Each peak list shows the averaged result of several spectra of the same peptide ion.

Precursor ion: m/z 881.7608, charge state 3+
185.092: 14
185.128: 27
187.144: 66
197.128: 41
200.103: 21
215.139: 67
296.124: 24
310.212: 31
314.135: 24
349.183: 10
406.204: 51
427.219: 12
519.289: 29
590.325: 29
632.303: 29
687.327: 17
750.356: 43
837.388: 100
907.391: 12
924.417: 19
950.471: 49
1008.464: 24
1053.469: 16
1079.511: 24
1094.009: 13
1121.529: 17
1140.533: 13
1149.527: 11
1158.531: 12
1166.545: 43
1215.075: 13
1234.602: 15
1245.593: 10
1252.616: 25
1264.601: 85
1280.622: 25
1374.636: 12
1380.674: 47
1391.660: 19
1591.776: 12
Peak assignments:
int. PS: 185.092
int. AL: 185.128
a2: 187.144
b2-18: 197.128
b2: 215.139
int. PSE-18: 296.124
b3-18: 310.212
int. PSE: 314.135
y3: 349.183
y4: 406.204
int. PSEL: 427.219
y5: 519.289
y6: 590.325
y12^2: 632.303
y13-18^2: 687.327
y7: 750.356
y8: 837.388
y9: 950.471
y10: 1079.511
y20^2: 1094.009
b10-18: 1121.529
y11-17: 1149.527
y21^2: 1158.531
y11: 1166.545
y22^2: 1215.075
b11-18: 1234.602
y12-18: 1245.593
b11: 1252.616
y13-17: 1374.636
b12: 1380.674
y13: 1391.660
y15: 1591.776
Peptide: ITLESQENHSIQPSELSC[+57.0215]ALGSSR (very high)
Mods: carbamidomethylation on C18
Formula: C108H179N33O42S
Theoretical neutral mass: 2642.2606 Da
Backbone bonds with an ion: 15 of 23
Source protein: Transcriptional repressor MprA (mprA, P0ACR9)

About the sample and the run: Species sampled: Escherichia coli. The spectra were recorded with HCD fragmentation.